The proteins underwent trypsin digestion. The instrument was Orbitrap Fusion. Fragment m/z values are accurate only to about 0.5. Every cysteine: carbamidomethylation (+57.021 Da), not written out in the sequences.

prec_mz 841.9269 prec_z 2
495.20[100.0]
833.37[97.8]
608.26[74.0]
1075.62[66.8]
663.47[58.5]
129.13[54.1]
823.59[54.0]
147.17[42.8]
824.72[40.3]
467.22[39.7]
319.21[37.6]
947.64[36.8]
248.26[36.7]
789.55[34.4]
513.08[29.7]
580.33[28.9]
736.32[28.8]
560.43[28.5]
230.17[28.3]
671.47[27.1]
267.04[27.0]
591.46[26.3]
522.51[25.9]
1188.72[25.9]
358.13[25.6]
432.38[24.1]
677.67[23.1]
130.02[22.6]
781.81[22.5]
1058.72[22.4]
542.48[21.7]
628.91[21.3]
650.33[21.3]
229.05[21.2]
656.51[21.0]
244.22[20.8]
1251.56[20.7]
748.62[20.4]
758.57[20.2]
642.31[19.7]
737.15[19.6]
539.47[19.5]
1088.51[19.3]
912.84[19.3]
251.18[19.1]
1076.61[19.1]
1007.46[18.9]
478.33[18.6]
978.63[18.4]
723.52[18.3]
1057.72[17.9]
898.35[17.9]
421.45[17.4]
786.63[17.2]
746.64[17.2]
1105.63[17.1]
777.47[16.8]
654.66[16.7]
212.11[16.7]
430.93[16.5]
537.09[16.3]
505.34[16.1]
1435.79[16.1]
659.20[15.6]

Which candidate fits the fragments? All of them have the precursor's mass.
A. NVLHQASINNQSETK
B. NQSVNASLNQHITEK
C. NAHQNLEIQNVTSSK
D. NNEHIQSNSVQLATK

Option D: NNEHIQSNSVQLATK. Matching the b and y ions to the spectrum gives 6 for A, 2 for B, 1 for C and 21 for D.

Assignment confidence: very high
What each peak is:
* 495.20 = b4
* 833.37 = parent-H2O(2+)
* 608.26 = b5
* 1075.62 = y10
* 663.47 = y12(2+)
* 129.13 = y1-H2O
* 823.59 = b7
* 147.17 = y1
* 467.22 = a4
* 319.21 = y3
* 947.64 = y9
* 248.26 = y2
* 580.33 = a5
* 736.32 = b6
* 560.43 = y5
* 230.17 = y2-H2O
* 1188.72 = y11
* 358.13 = b3
* 432.38 = y4
* 229.05 = b2
* 1251.56 = b11
* 1076.61 = y10+i
* 1007.46 = b9-NH3
* 478.33 = b4-NH3
* 1105.63 = b10-H2O
* 212.11 = b2-NH3
* 430.93 = y8(2+)
* 1435.79 = b13